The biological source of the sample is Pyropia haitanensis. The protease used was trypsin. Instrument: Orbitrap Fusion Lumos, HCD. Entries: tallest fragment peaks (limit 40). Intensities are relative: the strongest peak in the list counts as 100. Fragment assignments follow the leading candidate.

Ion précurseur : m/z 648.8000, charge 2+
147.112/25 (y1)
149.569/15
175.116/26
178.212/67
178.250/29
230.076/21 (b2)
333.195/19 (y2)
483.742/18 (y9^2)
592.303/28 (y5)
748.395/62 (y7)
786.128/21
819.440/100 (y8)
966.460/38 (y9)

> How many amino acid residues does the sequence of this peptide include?
Residues: 12.

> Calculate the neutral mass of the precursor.
Multiplying (m/z − 1.00728) by 2 gives a neutral mass of 1295.585 Da.

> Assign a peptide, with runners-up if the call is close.
NDTM[Oxidation]AGVTASWK (confidence 99%)

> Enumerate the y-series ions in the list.
y1, y2, y5, y7, y8 and y9.

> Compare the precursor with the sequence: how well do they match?
+3.0 ppm, based on a calculated m/z of 648.7981.

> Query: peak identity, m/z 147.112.
What appears at m/z 147.112 is y1, namely the last residue (K), charge 1+.

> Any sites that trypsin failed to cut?
Zero missed sites.